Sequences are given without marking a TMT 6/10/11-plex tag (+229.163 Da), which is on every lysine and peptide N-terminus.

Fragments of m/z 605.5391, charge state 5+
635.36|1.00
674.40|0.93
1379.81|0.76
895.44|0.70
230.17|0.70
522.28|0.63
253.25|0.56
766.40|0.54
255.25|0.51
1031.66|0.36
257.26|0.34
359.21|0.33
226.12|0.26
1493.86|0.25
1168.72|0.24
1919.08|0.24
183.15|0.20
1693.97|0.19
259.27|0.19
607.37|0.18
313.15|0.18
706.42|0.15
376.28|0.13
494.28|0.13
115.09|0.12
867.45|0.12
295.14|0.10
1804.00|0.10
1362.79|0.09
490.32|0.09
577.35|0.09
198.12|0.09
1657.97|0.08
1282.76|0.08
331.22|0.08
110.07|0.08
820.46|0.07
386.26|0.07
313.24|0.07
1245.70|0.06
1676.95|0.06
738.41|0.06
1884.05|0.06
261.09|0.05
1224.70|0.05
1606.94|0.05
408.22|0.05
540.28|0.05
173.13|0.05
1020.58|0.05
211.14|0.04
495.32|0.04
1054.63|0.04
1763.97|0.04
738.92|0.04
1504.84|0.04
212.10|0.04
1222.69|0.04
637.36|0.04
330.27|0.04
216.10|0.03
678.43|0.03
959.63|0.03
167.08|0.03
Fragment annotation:
* 376.28 = y1 +K
* 490.32 = y2 +N
* 577.35 = y3 +S
* 674.40 = y4 +P
* 1031.66 = y5 +K
* 1168.72 = y6 +H
* 1282.76 = y7 +N
* 1379.81 = y8 +P
* 1493.86 = y9 +N
* 1606.94 = y10 +I
* 1693.97 = y11 +S
* 1919.08 = y13 +PQ
* 359.21 = b1 +E
* 522.28 = b2 +Y
* 635.36 = b3 +L
* 766.40 = b4 +M
* 895.44 = b5 +E
* 1362.79 = y8-NH3
* 738.92 = y9-NH3++
* 1676.95 = y11-NH3
* 331.22 = a1
* 494.28 = a2
* 607.37 = a3
* 738.41 = a4
* 867.45 = a5
* 183.15 = internal PL-CO
* 198.12 = internal PQ-CO
* 211.14 = internal PL
* 212.10 = internal NP
* 216.10 = internal QS
* 226.12 = internal PQ
* 261.09 = internal ME
* 295.14 = internal PQS-H2O
* 313.15 = internal PQS
* 495.32 = internal HK
* 540.28 = internal PQSIN
* 706.42 = internal PNHK
* 110.07 = imm. H
* 230.17 = cleaved tag
Candidate: EYLMEPLPQSINPNHKPSNK
Posterior probability: 99%
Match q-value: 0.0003
Taxon: Pisum sativum
Observed mass: 3022.659 Da
Order taken from the database: P6-L7, P8-Q9

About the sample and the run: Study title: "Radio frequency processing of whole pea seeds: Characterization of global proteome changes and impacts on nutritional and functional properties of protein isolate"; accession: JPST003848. The sample under study is from Lathyrus oleraceus subsp. oleraceus. The sample: material: seed protein isolate. enzyme=trypsin. Measurements were performed with Q Exactive as the instrument.